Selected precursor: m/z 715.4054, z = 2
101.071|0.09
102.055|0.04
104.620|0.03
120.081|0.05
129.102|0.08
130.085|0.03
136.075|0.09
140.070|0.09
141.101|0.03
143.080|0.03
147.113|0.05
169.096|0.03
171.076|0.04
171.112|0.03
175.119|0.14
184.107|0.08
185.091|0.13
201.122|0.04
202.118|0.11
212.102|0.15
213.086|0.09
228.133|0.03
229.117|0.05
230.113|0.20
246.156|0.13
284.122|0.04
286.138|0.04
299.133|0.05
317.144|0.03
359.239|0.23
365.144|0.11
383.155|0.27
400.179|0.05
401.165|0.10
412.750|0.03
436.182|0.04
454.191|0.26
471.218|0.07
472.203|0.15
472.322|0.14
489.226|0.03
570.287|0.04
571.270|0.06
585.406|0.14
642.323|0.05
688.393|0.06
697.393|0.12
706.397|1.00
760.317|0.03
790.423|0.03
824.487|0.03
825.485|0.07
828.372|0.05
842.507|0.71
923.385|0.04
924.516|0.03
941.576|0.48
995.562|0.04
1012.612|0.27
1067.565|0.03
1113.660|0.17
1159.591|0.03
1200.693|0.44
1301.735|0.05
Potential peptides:
* QTSTAVQELILAR (99%)
Calculated monoisotopic mass: 1428.7936 Da
Precursor mass error: +1.8 ppm
From protein: PCI domain-containing protein (AXG93_1217s1130, A0A176VU50)
Location: 50-62
Organism: Marchantia polymorpha
What each peak is:
101.071|0.09 a1
102.055|0.04 E immonium
104.620|0.03 unknown
120.081|0.05 unknown
129.102|0.08 unknown
130.085|0.03 unknown
136.075|0.09 unknown
140.070|0.09 unknown
141.101|0.03 unknown
143.080|0.03 unknown
147.113|0.05 unknown
169.096|0.03 unknown
171.076|0.04 unknown
171.112|0.03 int(AV)
175.119|0.14 y1
184.107|0.08 unknown
185.091|0.13 unknown
201.122|0.04 unknown
202.118|0.11 a2
212.102|0.15 b2-H2O
213.086|0.09 b2-NH3
228.133|0.03 int(VQ)
229.117|0.05 unknown
230.113|0.20 b2
246.156|0.13 y2
284.122|0.04 unknown
286.138|0.04 unknown
299.133|0.05 b3-H2O
317.144|0.03 b3
359.239|0.23 y3
365.144|0.11 unknown
383.155|0.27 unknown
400.179|0.05 b4-H2O
401.165|0.10 b4-NH3
412.750|0.03 y7-H2O^2
436.182|0.04 unknown
454.191|0.26 unknown
471.218|0.07 b5-H2O
472.203|0.15 b5-NH3
472.322|0.14 y4
489.226|0.03 b5
570.287|0.04 b6-H2O
571.270|0.06 b6-NH3
585.406|0.14 y5
642.323|0.05 unknown
688.393|0.06 unknown
697.393|0.12 unknown
706.397|1.00 parent-H2O^2
760.317|0.03 unknown
790.423|0.03 unknown
824.487|0.03 unknown
825.485|0.07 y7-NH3
828.372|0.05 b8-NH3
842.507|0.71 y7
923.385|0.04 unknown
924.516|0.03 unknown
941.576|0.48 y8
995.562|0.04 unknown
1012.612|0.27 y9
1067.565|0.03 unknown
1113.660|0.17 y10
1159.591|0.03 unknown
1200.693|0.44 y11
1301.735|0.05 y12

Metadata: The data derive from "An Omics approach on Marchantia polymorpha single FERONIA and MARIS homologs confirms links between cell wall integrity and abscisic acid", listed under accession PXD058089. Organism(s): Marchantia polymorpha. Sample details: run type: fraction series; material: thallus with rhizoids; pooled conditions: Tak-1, Tak-2, Mpfer-1, Mpmri-1; extract: strong cation exchange fractionation; fraction: SCX fraction 6. The proteins were cleaved with trypsin. Instrument used: Q Exactive Plus. Fragmentation used: HCD.